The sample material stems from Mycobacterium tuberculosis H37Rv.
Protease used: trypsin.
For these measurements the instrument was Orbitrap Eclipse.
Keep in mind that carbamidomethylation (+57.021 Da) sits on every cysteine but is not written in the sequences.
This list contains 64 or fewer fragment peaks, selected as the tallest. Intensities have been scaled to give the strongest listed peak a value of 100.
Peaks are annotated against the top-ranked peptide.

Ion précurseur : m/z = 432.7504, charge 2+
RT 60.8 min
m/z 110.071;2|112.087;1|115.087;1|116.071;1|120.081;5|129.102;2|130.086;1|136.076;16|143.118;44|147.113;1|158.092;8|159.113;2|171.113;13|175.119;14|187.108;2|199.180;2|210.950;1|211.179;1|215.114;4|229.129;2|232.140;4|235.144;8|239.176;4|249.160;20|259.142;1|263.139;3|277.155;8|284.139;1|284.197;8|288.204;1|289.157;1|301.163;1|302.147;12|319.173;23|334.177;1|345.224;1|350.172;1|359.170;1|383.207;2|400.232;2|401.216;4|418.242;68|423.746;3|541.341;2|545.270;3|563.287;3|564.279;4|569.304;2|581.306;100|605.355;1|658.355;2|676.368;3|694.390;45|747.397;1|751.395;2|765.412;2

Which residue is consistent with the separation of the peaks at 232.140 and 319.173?
That is a gap of 87.033, so it matches serine (S) (residue mass 87.032).

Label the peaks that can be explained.
581.306 (y5) | 418.242 (y4) | 694.390 (y6) | 143.118 (a2) | 319.173 (y3) | 249.160 (internal LY-CO) | 136.076 (imm. Y) | 175.119 (y1) | 171.113 (b2) | 302.147 (y3-NH3) | 284.197 (b3) | 277.155 (internal LY) | 235.144 (internal YV-CO) | 158.092 (y1-NH3) | 215.114 (y2-NH3) | 401.216 (y4-NH3) | 232.140 (y2) | 564.279 (y5-NH3) | 423.746 (prec-H2O²⁺) | 263.139 (internal YV) | 400.232 (y4-H2O) | 187.108 (internal VS) | 159.113 (internal VS-CO) | 350.172 (internal YVS) | 301.163 (y3-H2O) | 112.087 (imm. R-NH3)

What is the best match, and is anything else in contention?
GLLYVSGR
P(correct): 99%

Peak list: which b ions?
b2 and b3.

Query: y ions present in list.
y1, y2, y3, y4, y5 and y6.